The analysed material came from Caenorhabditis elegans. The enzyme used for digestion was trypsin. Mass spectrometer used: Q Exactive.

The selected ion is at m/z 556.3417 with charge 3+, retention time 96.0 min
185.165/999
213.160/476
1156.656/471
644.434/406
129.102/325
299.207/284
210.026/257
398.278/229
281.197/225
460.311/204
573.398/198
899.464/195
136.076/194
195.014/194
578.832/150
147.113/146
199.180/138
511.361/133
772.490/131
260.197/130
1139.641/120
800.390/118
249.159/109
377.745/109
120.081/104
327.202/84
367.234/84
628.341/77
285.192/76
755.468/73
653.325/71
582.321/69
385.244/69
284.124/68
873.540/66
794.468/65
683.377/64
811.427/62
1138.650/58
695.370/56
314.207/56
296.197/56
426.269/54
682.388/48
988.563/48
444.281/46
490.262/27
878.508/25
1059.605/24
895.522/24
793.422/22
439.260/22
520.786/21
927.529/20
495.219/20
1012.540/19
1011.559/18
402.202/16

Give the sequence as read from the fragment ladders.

Precursor m/z 556.3417 at 3+ works out to 1666.003 Da neutral mass.

The y series is read from the C-terminus and starts from water plus a proton (19.018):
y1 147.113: +128.095 = K
y2 260.197: +113.084 = L/I
y4 460.311: +200.114 = a gap that fits L/I + S, or T + V (order open)
y5 573.398: +113.087 = L/I
y6 644.434: +71.036 = A
y7 772.490: +128.056 = Q
y8 873.540: +101.050 = T
y9 988.563: +115.023 = D
y10 1059.605: +71.042 = A
y11 1156.656: +97.051 = P
Mass difference, last y ion to MH+: 510.35 = residues left unassigned

The b ions, taken from the N-terminus, build up from a proton (1.007):
b2 213.160: +212.153 = a gap that fits L/I + V (order open)
b4 398.278: +185.118 = a gap that fits G + K (order open)
b5 511.361: +113.083 = L/I
b? 794.468: +283.107 = residues left unassigned
b? 895.522: +101.054 = T

Sequence with mass gaps: [gap 212.153][gap 185.118]LPADTQAL[gap 200.114]LK. Leu and Ile weigh the same, so both are written L.

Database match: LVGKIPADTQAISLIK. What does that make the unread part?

Gap 212.153 -> LV (212.152)
Gap 185.118 -> GK (185.116)
Gap 200.114 -> SL (200.116)
Total: 1666.003 Da calculated, 1666.003 Da from the precursor.

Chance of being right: 0.99
Identified fragments:
ion	m/z
y1-H2O+	129.102
y1+	147.113
a2+	185.165
b2+	213.160
y2+	260.197
internal-PAD	284.124
internal-VGK	285.192
b6-NH3++	296.197
internal-GKI	299.207
y6-NH3++	314.207
y7-H2O++	377.745
internal-AISL	385.244
b4+	398.278
b9-H2O++	439.260
y4+	460.311
b5+	511.361
y5+	573.398
y11++	578.832
y6+	644.434
y7-NH3+	755.468
y7+	772.490
b8+	794.468
y8+	873.540
b9-NH3+	878.508
b9+	895.522
y9+	988.563
y10+	1059.605
y11-H2O+	1138.650
y11-NH3+	1139.641
y11+	1156.656